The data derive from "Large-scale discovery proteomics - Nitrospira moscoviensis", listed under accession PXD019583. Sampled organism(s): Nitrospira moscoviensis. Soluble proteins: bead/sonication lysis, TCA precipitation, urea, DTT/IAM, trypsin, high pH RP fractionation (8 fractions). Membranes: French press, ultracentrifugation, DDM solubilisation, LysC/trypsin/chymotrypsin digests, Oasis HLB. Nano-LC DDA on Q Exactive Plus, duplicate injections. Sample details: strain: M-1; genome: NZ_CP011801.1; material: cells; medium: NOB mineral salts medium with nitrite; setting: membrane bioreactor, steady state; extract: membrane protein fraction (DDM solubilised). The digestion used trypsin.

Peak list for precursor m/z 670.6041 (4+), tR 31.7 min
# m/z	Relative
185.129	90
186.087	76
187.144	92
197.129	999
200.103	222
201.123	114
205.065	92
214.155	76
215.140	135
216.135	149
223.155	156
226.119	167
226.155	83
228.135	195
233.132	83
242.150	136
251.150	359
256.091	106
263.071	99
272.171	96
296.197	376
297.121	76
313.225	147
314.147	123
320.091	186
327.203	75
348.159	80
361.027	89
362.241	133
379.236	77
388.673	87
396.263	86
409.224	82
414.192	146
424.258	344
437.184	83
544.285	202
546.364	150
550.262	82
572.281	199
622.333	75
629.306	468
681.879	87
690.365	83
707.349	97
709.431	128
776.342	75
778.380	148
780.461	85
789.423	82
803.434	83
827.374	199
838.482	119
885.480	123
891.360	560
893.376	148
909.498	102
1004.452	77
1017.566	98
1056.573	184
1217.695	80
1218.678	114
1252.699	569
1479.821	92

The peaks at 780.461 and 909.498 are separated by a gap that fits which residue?
Gap 129.037: glutamate (E), residue mass 129.043.

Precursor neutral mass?
M = (m/z − 1.00728) × 4 = 2678.387 Da.

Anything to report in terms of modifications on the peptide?
Yes. To be listed: oxidation on M7.

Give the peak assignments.
y3 (362.241), y5 (546.364), y6 (709.431), y7 (780.461), y8 (909.498), y9 (1056.573), y11 (1252.699), y13 (1479.821), y15 2+ (838.482), b2 (251.150), b4 (409.224), b5 (572.281), b6 (629.306), b7 (776.342), b7 2+ (388.673), b8 (891.360), b9 (1004.452), y12-H2O 2+ (681.879), b8-CH4SO (827.374), b8-H2O 2+ (437.184), a2 (223.155), a5 (544.285), internal PVV (296.197), internal GM(ox)D (320.091), internal VVQ (327.203), internal FEA (348.159), internal PVVQ (424.258)

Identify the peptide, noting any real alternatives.
- HLTGYGM(ox)DLPVVQPVFEAYAISKK, very strong, 99%